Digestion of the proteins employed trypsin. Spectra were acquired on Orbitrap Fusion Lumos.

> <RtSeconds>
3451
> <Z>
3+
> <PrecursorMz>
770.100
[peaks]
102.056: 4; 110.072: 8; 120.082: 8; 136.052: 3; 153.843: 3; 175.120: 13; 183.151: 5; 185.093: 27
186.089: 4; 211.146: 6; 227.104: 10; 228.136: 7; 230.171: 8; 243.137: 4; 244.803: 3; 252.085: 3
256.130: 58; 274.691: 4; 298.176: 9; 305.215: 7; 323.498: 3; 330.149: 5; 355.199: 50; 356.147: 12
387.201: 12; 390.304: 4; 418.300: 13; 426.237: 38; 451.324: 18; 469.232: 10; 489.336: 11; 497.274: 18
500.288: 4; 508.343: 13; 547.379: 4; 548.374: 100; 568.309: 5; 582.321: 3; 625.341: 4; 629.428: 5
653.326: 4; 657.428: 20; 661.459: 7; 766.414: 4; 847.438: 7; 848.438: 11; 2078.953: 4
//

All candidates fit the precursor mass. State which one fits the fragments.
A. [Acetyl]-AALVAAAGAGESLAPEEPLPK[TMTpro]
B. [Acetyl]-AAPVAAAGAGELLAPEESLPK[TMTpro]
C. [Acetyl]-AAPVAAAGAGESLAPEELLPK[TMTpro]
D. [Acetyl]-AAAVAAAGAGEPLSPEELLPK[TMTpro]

Selected: D, [Acetyl]-AAAVAAAGAGEPLSPEELLPK[TMTpro]. Matched b and y ions: 6 for A, 5 for B, 5 for C and 10 for D.

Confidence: very high
Fragment matches: imm. E = 102.06 | internal-PL-CO = 183.15 | b2+ = 185.09 | internal-GAG = 186.09 | internal-PL = 211.15 | internal-EP = 227.10 | a3+ = 228.14 | internal-EL = 243.14 | b3+ = 256.13 | y2++ = 274.69 | internal-PLS = 298.18 | cleaved tag = 305.22 | b4+ = 355.20 | internal-PEE = 356.15 | b5+ = 426.24 | y1+ = 451.32 | internal-PEEL = 469.23 | b6+ = 497.27 | y2+ = 548.37 | b7+ = 568.31 | y3+ = 661.46